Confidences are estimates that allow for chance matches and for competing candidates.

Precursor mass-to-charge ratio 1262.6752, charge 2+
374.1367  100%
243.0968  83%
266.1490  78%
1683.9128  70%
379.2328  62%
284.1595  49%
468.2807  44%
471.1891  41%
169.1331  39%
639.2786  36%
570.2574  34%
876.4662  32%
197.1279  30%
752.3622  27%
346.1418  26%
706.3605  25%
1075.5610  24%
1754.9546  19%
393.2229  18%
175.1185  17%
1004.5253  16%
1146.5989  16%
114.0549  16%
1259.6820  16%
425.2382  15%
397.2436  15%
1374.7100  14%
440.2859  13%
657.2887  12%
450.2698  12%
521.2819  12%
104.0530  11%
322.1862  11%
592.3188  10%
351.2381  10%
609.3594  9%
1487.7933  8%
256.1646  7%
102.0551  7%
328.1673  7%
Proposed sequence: no confident match
Precursor neutral mass: 2523.336 Da

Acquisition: Species: Prorocentrum donghaiense. Sample conditions: material: cells (field phytoplankton); setting: coastal sea, dinoflagellate bloom area; extract: tryptic peptides, high-pH reversed-phase fraction. Protease used: trypsin. Fragmentation by HCD; spectra measured on Q Exactive HF.